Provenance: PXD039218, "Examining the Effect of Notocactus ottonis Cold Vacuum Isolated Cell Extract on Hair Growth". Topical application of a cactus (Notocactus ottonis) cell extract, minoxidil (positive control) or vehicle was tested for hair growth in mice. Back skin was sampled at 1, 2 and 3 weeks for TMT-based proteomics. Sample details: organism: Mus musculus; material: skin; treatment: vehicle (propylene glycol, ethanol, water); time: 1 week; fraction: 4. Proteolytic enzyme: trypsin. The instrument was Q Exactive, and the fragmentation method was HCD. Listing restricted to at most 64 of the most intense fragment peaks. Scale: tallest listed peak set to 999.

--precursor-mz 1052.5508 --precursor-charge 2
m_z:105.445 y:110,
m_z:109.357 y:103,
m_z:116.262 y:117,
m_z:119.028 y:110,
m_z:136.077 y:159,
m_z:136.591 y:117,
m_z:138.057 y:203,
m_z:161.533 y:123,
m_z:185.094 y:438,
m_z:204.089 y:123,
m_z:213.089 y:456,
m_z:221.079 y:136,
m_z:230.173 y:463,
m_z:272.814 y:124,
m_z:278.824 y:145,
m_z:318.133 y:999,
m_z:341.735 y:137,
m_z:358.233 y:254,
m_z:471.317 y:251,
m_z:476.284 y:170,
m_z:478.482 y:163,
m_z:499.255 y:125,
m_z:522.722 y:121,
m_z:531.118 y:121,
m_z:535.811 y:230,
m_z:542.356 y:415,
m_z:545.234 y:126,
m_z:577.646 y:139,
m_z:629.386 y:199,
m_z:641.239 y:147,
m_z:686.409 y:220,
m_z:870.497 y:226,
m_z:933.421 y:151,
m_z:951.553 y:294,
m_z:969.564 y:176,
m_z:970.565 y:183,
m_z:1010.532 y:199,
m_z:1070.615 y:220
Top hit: (tmt)-QIASGPSVTGGSITVMAPDS (99%)
Molecular formula: C86[13C]4H151N22[15N]O32S
Calculated mass: 2103.0721 Da
Error: +7.1 ppm
Explained intensity: 62%
Backbone bonds with an ion: 10 of 19
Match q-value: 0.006
From protein: Keratin, type II cuticular 87 (Krt87, Q6IMF0)
Measured neutral mass: 2103.087 Da
Specificity: one end was not made by the enzyme
Stretches of unproven order: P6-S7, G10-A17, D19-S20
What each peak is: {"185.094": "PS internal", "213.089": "PD internal", "221.079": "y2", "230.173": "cleaved tag", "318.133": "y3", "358.233": "b1", "471.317": "b2", "499.255": "PSVTGG internal", "542.356": "b3", "629.386": "b4", "686.409": "b5", "870.497": "b7", "951.553": "b8-18", "969.564": "b8", "970.565": "b8 isotope", "1070.615": "b9"}